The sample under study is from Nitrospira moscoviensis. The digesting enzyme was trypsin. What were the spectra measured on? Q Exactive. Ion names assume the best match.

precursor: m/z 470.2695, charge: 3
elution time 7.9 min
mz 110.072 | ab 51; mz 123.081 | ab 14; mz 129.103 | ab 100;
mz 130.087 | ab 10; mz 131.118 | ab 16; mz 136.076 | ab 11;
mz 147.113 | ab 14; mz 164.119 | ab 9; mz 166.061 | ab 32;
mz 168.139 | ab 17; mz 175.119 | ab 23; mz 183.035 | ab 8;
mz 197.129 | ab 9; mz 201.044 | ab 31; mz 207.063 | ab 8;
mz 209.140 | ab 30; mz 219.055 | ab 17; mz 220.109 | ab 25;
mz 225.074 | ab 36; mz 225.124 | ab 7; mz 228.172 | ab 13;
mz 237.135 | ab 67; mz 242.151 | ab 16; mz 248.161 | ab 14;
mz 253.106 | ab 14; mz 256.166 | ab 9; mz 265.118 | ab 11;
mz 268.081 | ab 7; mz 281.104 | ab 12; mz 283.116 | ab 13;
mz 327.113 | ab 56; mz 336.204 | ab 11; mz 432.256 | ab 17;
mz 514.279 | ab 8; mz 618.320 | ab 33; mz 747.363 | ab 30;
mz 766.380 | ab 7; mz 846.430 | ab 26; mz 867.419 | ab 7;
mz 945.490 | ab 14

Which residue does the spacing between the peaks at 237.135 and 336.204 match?
Delta = 99.069; match: valine (V) (residue mass 99.068).

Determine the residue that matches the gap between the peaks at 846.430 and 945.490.
Measured gap 99.060 versus residue mass 99.068: a match to valine (V).

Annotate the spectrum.
y1 +R at 175.119; y3 +KE at 432.256; y5 +GE at 618.320; y6 +E at 747.363; y7 +V at 846.430; y8 +V at 945.490; b2 +VH at 237.135; b3 +V at 336.204; a2 at 209.140; imm H at 110.072

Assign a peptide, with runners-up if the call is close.
VHVKVVEGEKER
Conf.: firm, 99%